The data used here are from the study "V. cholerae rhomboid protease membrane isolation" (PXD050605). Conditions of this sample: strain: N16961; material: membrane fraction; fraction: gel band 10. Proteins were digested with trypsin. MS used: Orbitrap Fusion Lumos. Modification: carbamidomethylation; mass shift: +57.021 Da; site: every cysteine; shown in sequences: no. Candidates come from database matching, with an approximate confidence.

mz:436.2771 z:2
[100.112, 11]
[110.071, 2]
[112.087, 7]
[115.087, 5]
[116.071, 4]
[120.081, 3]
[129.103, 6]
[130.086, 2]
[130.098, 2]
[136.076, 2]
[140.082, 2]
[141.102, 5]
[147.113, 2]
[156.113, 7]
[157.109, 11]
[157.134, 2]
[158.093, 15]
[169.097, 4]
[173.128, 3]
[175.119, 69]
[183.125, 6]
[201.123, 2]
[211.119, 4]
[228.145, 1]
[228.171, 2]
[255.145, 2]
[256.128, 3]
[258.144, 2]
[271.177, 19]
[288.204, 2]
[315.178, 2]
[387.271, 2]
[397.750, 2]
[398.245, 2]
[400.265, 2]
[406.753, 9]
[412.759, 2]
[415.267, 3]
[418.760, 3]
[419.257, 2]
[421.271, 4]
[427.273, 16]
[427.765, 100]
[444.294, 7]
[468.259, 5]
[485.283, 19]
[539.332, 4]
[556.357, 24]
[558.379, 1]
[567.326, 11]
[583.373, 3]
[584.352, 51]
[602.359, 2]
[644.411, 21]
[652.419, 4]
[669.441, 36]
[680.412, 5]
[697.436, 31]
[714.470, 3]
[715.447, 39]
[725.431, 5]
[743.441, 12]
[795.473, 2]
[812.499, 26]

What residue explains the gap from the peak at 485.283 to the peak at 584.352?
Measured gap 99.069 versus residue mass 99.068: a match to valine (V).

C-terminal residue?
R, that is, arginine.

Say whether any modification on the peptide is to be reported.
No, none to report.

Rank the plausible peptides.
  RASLGVLR (99%)

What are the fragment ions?
  112.087 imm. R-NH3
  157.109 y1-H2O
  158.093 y1-NH3
  173.128 internal SL-CO
  175.119 y1
  201.123 internal SL
  211.119 b2-NH3
  228.145 b2
  258.144 internal SLG
  271.177 y2-NH3
  288.204 y2
  315.178 b3
  387.271 y3
  427.273 p-H2O²⁺
  427.765 p-NH3²⁺
  444.294 y4
  468.259 b5-NH3
  485.283 b5
  556.357 a6
  567.326 b6-NH3
  584.352 b6
  644.411 y6
  669.441 a7
  680.412 b7-NH3
  697.436 b7
  715.447 y7

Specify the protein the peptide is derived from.
Glycine--tRNA ligase beta subunit (glyS, Q9KVW8), residues 480 to 487.

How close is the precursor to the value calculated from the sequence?
That is an error of -0.3 ppm, since the calculated m/z is 436.2772.